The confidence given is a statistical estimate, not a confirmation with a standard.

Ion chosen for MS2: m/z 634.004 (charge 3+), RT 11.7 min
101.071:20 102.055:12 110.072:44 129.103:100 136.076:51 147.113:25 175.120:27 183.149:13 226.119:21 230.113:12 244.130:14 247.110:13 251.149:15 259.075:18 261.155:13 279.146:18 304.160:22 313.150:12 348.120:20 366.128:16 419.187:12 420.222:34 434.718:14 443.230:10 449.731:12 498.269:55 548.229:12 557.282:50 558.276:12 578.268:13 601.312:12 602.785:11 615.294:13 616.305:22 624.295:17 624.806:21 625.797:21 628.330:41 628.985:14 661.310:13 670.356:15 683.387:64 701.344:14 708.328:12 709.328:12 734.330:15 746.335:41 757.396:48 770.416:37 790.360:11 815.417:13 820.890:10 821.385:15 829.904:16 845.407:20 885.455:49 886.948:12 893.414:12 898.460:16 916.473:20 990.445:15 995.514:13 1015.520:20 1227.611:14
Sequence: KLQESTQTVQSLHGSTR
Certainty: near certain
Chemical formula: C78H134N26O29; Theoretical neutral mass: 1898.9810 Da; Explained intensity: 36%; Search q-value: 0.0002; Protein: Serine/threonine-protein kinase MRCK beta (Cdc42bpb, Q7TT50); Location: 460-476; Organism: Mus musculus; Residues whose order the peaks leave open: K1-L2, Q3-E4, S5-Q7, G14-T16
Marked peaks: 101.07 -> immonium Q, 102.06 -> immonium E, 110.07 -> immonium H, 175.12 -> y1, 279.15 -> y5 2+, 420.22 -> y4, 434.72 -> y8-NH3 2+, 443.23 -> y8 2+, 449.73 -> b8-H2O 2+, 557.28 -> y5, 628.33 -> precursor-NH3 3+, 670.36 -> y6, 701.34 -> y13 2+, 757.40 -> y7, 815.42 -> b7, 820.89 -> y15-H2O 2+, 821.39 -> y15-NH3 2+, 829.90 -> y15 2+, 885.46 -> y8, 898.46 -> b8-H2O, 916.47 -> b8

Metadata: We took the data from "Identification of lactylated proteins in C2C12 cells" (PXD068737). Origin (species): Mus musculus. The study examines a lactate-responsive subtype of mitochondria-derived vesicles in mouse C2C12 muscle cells. Cells treated with lactate were lysed and lactylated proteins were enriched by immunoprecipitation with an anti-lactyl-lysine antibody and identified by LC-MS/MS. A single immunoprecipitation run is deposited. Experimental condition: strain: C2C12; material: cells; treatment: lactate; dose: 50 mM; extract: anti-lactyl-lysine immunoprecipitation. Proteins were proteolysed with trypsin. Data were collected with HCD fragmentation on Orbitrap Exploris 480.